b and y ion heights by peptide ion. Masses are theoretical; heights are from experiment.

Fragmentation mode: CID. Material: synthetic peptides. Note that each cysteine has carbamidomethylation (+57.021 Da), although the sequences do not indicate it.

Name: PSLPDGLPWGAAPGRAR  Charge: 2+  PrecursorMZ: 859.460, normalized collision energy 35
246.1561 1 y2
298.1761 1 b3
378.2172 1 y8^2+
395.2289 1 b4
402.2572 1 y3
459.2786 1 y4
471.2568 1 y9^2+
510.2558 2 b5
519.7832 10 y10^2+
556.3314 4 y5
567.2773 1 b6
576.3253 1 y11^2+
604.8360 100 y12^2+
627.3685 2 y6
662.3495 2 y13^2+
680.3614 2 b7
698.4056 1 y7
710.8759 6 y14^2+
736.8859 1 b15^2+
755.4271 2 y8
767.4178 3 y15^2+
772.4044 1 b16^2+
777.4141 1 b8
810.9339 2 y16^2+
941.5064 1 y9
963.4935 1 b9
1020.5149 1 b10
1038.5592 6 y10
1091.5520 1 b11
1151.6432 1 y11
1162.5891 1 b12
1208.6647 5 y12
1259.6418 1 b13
1323.6917 1 y13
1420.7444 1 y14
1472.7645 1 b15
1533.8285 1 y15
1543.8016 2 b16
1620.8605 1 y16

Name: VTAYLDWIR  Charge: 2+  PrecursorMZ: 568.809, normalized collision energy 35
175.1190 3 y1
201.1234 17 b2
272.1605 3 b3
288.2030 8 y2
295.1583 1 y4^2+
351.7003 1 y5^2+
433.2320 1 y6^2+
435.2238 13 b4
468.7505 12 y7^2+
474.2823 15 y3
519.2744 12 y8^2+
548.3079 20 b5
589.3093 50 y4
663.3348 8 b6
702.3933 55 y5
849.4141 6 b7
865.4567 44 y6
936.4938 100 y7
962.4982 9 b8
1037.5415 8 y8

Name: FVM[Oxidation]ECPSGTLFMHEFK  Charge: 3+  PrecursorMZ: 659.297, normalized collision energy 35
247.1441 3 b2
294.1812 2 y2
346.1653 1 y5^2+
394.1795 3 b3
423.2238 3 y3
476.2415 2 y7^2+
523.2221 5 b4
526.7653 2 y8^2+
555.2761 3 y9^2+
560.2827 3 y4
647.3184 21 y11^2+
683.2527 4 b5
691.3232 3 y5
727.3338 12 y12^2+
777.3329 4 b13^2+
791.8550 23 y13^2+
838.3916 5 y6
841.8542 7 b14^2+
865.3727 100 y14^2+
867.3375 5 b7
914.9070 2 y15^2+
915.3884 5 b15^2+
924.3590 2 b8
951.4757 2 y7
1025.4067 1 b9
1052.5233 1 y8
1109.5448 1 y9
1138.4907 1 b10
1293.6296 2 y11

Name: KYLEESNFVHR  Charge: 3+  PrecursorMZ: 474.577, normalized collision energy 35
156.5926 2 y2^2+
175.1190 15 y1
203.1284 1 b3^2+
206.1268 4 y3^2+
279.6610 14 y4^2+
292.1656 3 b2
312.1779 55 y2
332.1711 2 b5^2+
336.6824 10 y5^2+
380.1985 28 y6^2+
405.2496 7 b3
411.2463 73 y3
432.7085 4 b7^2+
444.7198 17 y7^2+
506.2427 10 b8^2+
509.2411 13 y8^2+
534.2922 9 b4
558.3147 37 y4
565.7831 49 y9^2+
624.3064 13 b10^2+
647.3148 100 y10^2+
663.3348 14 b5
672.3576 9 y5
750.3668 6 b6
759.3896 4 y6
864.4098 20 b7
888.4323 3 y7
1011.4782 7 b8
1017.4749 2 y8
1110.5466 3 b9
1130.5588 1 y9

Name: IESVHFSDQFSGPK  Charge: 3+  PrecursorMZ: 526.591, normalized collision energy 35
243.1339 100 b2
244.1656 16 y2
268.1474 1 y5^2+
283.6503 4 b5^2+
301.1870 6 y3
330.1660 5 b3
332.1767 1 y6^2+
357.1845 11 b6^2+
388.2191 15 y4
389.6901 6 y7^2+
400.7005 8 b7^2+
429.2344 1 b4
433.2061 2 y8^2+
458.2140 22 b8^2+
506.7404 42 y9^2+
522.2433 3 b9^2+
535.2875 23 y5
566.2933 21 b5
575.2698 48 y10^2+
595.7775 6 b10^2+
624.8040 29 y11^2+
639.2935 2 b11^2+
663.3461 22 y6
713.3617 2 b6
716.3306 5 b13^2+
778.3730 19 y7
800.3937 2 b7
865.4050 27 y8
915.4207 2 b8
1012.4734 23 y9
1043.4792 2 b9
1149.5323 2 y10

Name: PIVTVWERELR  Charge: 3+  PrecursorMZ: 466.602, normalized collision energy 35
175.1190 1 y1
211.1441 7 b2
287.1770 1 y4^2+
288.2030 6 y2
310.2125 1 b3
351.6983 1 y5^2+
411.2602 1 b4
417.2456 1 y3
444.7379 2 y6^2+
491.2794 1 b8^2+
494.2722 2 y7^2+
510.3286 1 b5
544.7960 17 y8^2+
555.8007 2 b9^2+
573.3467 1 y4
594.3302 100 y9^2+
612.3428 1 b10^2+
650.8723 11 y10^2+
696.4079 1 b6
702.3893 1 y5
825.4505 1 b7
888.4686 1 y6
981.5516 1 b8
987.5370 1 y7
1088.5847 1 y8
1110.5942 1 b9

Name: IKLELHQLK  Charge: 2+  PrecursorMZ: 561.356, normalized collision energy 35
242.1863 15 b2
260.1969 3 y2
263.1608 1 y4^2+
299.2021 1 b5^2+
319.7029 1 y5^2+
355.2704 6 b3
384.2242 1 y6^2+
388.2554 6 y3
431.7609 2 b7^2+
440.7662 6 y7^2+
484.3130 5 b4
488.3029 5 b8^2+
504.8137 39 y8^2+
525.3143 18 y4
597.3970 5 b5
638.3984 19 y5
734.4559 13 b6
767.4410 28 y6
862.5145 11 b7
880.5251 100 y7
975.5986 14 b8
1008.6201 1 y8

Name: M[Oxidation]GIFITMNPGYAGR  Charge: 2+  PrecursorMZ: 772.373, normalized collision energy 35
232.1404 6 y2
303.1775 16 y3
318.1482 26 b3
433.2029 8 y8^2+
465.2166 14 b4
466.2408 19 y4
523.2623 10 y5
540.2687 2 y10^2+
578.3007 22 b5
620.3151 100 y6
670.3450 8 y12^2+
679.3484 14 b6
734.3580 72 y7
810.3889 18 b7
865.3985 22 y8
924.4318 28 b8
966.4462 73 y9
1021.4846 7 b9
1078.5060 7 b10
1079.5303 31 y10
1226.5986 52 y11
1241.5693 27 b11
1312.6064 15 b12
1339.6827 2 y12
1369.6279 5 b13
1396.7042 3 y13

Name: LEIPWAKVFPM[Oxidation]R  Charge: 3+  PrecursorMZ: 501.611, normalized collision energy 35
175.1190 1 y1
210.1072 1 y3^2+
243.1339 28 b2
283.6414 1 y4^2+
322.1544 1 y2
333.1756 1 y5^2+
356.2180 7 b3
397.2231 1 y6^2+
419.2071 5 y3
432.7416 1 y7^2+
525.7813 2 y8^2+
542.8131 4 b9^2+
566.2755 2 y4
574.3077 92 y9^2+
630.8497 100 y10^2+
639.3501 1 b5
665.3439 1 y5
695.3710 16 y11^2+
710.3872 1 b6
793.4389 1 y6
838.4822 1 b7
864.4760 1 y7
937.5505 1 b8
1050.5553 1 y8
1084.6190 1 b9

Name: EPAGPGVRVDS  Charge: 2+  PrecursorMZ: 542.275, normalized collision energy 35
221.0768 11 y2
227.1026 1 b2
298.1397 1 b3
316.6718 1 y6^2+
320.1452 5 y3
355.1612 1 b4
365.1981 60 y7^2+
393.7089 36 y8^2+
429.2274 26 y9^2+
432.2403 1 b9^2+
452.2140 1 b5
476.2463 100 y4
489.7538 8 b10^2+
509.2354 1 b6
575.3148 14 y5
608.3038 1 b7
632.3362 15 y6
729.3890 48 y7
764.4050 1 b8
786.4105 35 y8
857.4476 8 y9
863.4734 1 b9
954.5003 1 y10
978.5003 1 b10

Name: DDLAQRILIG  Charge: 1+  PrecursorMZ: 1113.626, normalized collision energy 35
344.1452 1 b3
415.1823 1 b4
415.2915 1 y4
543.2409 1 b5
571.3926 1 y5
699.3420 6 b6
699.4512 6 y6
770.4883 2 y7
812.4261 1 b7
883.5724 100 y8
925.5101 4 b8
998.5993 55 y9
1038.5942 15 b9

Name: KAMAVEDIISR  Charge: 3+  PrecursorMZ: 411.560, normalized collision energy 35
166.0936 1 b3^2+
175.1190 4 y1
188.1212 6 y3^2+
200.1394 2 b2
244.6632 12 y4^2+
251.1463 4 b5^2+
262.1510 33 y2
302.1767 11 y5^2+
315.6676 17 b6^2+
331.1798 4 b3
366.6980 14 y6^2+
373.1811 14 b7^2+
375.2350 100 y3
402.2169 35 b4
416.2322 18 y7^2+
429.7231 54 b8^2+
451.7507 1 y8^2+
486.2652 28 b9^2+
488.3191 8 y4
501.2854 20 b5
517.2710 1 y9^2+
529.7812 11 b10^2+
603.3461 18 y5
630.3279 14 b6
732.3887 3 y6
745.3549 31 b7
831.4570 1 y7
858.4390 8 b8
902.4942 1 y8

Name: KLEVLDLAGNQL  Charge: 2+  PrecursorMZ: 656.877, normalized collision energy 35
242.1863 5 b2
260.1605 5 y2
371.2289 10 b3
374.2034 3 y3
406.2498 1 b7^2+
431.2249 11 y4
441.7684 1 b8^2+
470.2791 16 b9^2+
470.2973 16 b4
502.2620 26 y5
527.3006 8 b10^2+
583.3813 48 b5
591.3299 100 b11^2+
615.3461 11 y6
698.4083 16 b6
730.3730 24 y7
811.4924 48 b7
843.4570 14 y8
882.5295 58 b8
939.5510 9 b9
942.5255 7 y9
1053.5939 14 b10
1071.5681 4 y10
1181.6525 2 b11
1184.6521 1 y11